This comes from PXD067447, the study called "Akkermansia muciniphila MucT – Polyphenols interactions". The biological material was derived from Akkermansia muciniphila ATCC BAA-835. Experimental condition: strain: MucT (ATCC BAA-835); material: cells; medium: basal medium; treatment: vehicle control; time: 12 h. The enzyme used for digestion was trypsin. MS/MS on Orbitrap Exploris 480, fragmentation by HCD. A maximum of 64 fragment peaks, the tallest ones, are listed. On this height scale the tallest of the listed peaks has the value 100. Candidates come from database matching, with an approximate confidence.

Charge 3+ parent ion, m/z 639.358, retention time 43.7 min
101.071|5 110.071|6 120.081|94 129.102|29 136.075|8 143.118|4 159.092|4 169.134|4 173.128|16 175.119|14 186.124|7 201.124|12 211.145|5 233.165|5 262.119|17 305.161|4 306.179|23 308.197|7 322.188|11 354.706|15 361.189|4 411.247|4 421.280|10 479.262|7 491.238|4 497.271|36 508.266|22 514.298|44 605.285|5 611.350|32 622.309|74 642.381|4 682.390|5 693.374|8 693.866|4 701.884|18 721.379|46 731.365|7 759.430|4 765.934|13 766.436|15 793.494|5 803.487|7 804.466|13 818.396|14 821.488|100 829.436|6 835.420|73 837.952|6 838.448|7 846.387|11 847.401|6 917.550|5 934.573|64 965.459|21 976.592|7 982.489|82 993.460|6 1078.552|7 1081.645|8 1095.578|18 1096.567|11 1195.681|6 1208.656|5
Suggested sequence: KTVANPPLIFNVNWFR
Reliability: 0.99
Runners-up: nothing close
Modified residues: none
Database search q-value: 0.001
From protein: Phosphoenolpyruvate carboxykinase [GTP] (pckG, B2URF0)
Position in protein: 490-505
Species: Akkermansia muciniphila
Ions assigned: 120.081 imm F, 159.092 imm W, 173.128 internal-TV-CO, 175.119 y1, 201.124 internal-TV, 211.145 internal-PL, 262.119 internal-FN, 305.161 y2-NH3, 306.179 b6++, 308.197 internal-PPL, 322.188 y2, 354.706 b7++, 361.189 y5++, 411.247 b8++, 421.280 internal-PPLI, 491.238 y3-NH3, 497.271 b5-NH3, 508.266 y3, 514.298 b5, 605.285 y4-NH3, 611.350 b6, 622.309 y4, 682.390 internal-PPLIFN, 693.374 y11-NH3++, 701.884 y11++, 721.379 y5, 793.494 a8, 804.466 b8-NH3, 818.396 y6-NH3, 821.488 b8, 835.420 y6, 917.550 b9-NH3, 934.573 b9, 965.459 y7-NH3, 982.489 y7, 1078.552 y8-NH3, 1081.645 b10, 1095.578 y8, 1195.681 b11, 1208.656 y9